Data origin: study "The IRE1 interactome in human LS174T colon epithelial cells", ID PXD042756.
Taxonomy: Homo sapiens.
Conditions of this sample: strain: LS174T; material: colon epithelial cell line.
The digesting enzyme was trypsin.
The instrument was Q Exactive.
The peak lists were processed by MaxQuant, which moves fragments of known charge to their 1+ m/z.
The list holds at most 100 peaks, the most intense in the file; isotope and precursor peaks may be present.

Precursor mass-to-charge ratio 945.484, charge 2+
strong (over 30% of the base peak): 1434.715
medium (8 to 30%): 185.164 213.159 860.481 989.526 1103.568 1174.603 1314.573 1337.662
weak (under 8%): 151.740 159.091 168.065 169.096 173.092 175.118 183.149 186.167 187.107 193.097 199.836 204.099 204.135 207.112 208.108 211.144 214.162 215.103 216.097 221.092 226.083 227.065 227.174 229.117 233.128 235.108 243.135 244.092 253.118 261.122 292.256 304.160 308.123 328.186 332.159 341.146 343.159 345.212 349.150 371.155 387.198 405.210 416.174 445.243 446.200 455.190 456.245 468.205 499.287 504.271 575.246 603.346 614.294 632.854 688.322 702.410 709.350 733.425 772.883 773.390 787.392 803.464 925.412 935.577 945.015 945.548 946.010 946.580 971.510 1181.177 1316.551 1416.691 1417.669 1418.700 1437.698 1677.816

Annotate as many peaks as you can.
y1: 175.118
y2: 304.160
y3: 405.210
y4: 504.271
y5: 603.346
y6: 702.410
y7: 803.464
y8: 860.481
y9: 989.526
y10: 1103.568
y11: 1174.603
y12: 1337.662
y13: 1434.715
y15: 1677.816
b2: 213.159
b3: 328.186
b4: 456.245
b7: 787.392
y3-H2O: 387.198
y9-H2O: 971.510
y13-H2O: 1416.691
y13-NH3²⁺: 709.350
y14-H2O²⁺: 772.883
y14-NH3²⁺: 773.390
a2: 185.164
int(VD-CO): 187.107
int(YA-CO): 207.112
int(VD): 215.103
int(DQ-CO): 216.097
int(PY-CO): 233.128
int(YA): 235.108
int(DQ): 244.092
int(PY): 261.122
int(PYA): 332.159
int(DQP): 341.146
int(VDQ): 343.159
int(YAN): 349.150
int(PYAN): 446.200
int(PYANE): 575.246
a2 isotope: 186.167
b2 isotope: 214.162

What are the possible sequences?
LVDQPYANEGTVVVTER [99%]

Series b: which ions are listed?
b2, b3, b4 and b7.

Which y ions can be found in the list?
y1, y2, y3, y4, y5, y6, y7, y8, y9, y10, y11, y12, y13 and y15.

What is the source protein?
Desmoglein-2 (DSG2, Q14126), residues 974 to 990.

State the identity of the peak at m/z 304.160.
The peak at m/z 304.160 is y2: the last 2 residues (ER), charge 1+.